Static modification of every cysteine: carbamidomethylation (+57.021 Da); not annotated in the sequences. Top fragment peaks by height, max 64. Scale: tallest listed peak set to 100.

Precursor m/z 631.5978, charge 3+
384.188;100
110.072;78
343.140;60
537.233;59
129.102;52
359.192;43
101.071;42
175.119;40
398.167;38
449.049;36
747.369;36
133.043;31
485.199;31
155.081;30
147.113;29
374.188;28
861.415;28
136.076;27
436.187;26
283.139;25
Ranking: {"PGQDSCQGDSGGPLTCEK": "firm, 99%"}
Mods: only the fixed ones
Chemical formula: C73H117N23O32S2
Mass error: +2.1 ppm
Bonds covered: 9 of 17
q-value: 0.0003
Protein match: Factor VII-activating protease (HABP2, A0A5F5PJC3)
Organism: Equus caballus
Order taken from the database: P1-G2, C6-S10, P13-L14, C16-E17
Fragment assignments:
101.071  Q immonium
129.102  y1-H2O
133.043  C(cam) immonium
147.113  y1
155.081  b2
283.139  b3
374.188  y6^2+
398.167  b4
436.187  y3
485.199  b5
537.233  y4
747.369  y6
861.415  y8

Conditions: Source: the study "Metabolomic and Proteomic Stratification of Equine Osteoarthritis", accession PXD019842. Species sampled: Equus caballus. Experimental condition: material: synovial fluid; extract: ProteoMiner depleted. Proteolytic enzyme: trypsin. Source instrument: Q Exactive.